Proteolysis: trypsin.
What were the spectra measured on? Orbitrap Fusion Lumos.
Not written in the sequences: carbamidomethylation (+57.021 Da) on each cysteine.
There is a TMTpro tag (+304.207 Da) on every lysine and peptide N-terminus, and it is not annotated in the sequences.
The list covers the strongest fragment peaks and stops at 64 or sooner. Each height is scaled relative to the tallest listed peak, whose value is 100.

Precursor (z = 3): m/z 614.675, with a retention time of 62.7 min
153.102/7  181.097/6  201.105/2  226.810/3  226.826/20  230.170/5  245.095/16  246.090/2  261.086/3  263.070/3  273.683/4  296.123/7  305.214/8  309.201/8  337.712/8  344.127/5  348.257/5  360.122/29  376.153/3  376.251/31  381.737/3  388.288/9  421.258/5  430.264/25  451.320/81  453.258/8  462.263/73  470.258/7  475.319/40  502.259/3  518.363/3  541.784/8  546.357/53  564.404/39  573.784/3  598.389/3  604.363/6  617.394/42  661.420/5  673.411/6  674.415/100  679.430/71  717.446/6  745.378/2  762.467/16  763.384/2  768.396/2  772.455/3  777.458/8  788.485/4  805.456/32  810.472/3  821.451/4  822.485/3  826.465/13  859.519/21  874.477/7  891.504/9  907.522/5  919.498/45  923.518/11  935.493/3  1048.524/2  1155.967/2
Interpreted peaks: y1 451.320; y2 564.404; y3 679.430; y4 826.465; y5 923.518; y5++ 462.263; b1 376.251; b2 475.319; b3 546.357; b4 617.394; b5 674.415; b6 805.456; b7 919.498; y3-H2O 661.420; y4-CH4SO 762.467; y5-CH4SO 859.519; y5-CH4SO++ 430.264; y5-H2O++ 453.258; a1 348.257; a3 518.363; a6 777.458; a7 891.504; PM[Oxidation] internal 245.095; MN internal 246.090; M[Oxidation]D internal 263.070; PM[Oxidation]D internal 360.122; M[Oxidation]DL internal 376.153; whole tag 305.214
Likeliest peptide: AVAAGMNPM[Oxidation]DLK
Confidence in the match: secure
Formula: C67[13C]14H138N16[15N]4O23S2
Cleavages seen: 11 of 11
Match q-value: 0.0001
Order taken from the database: none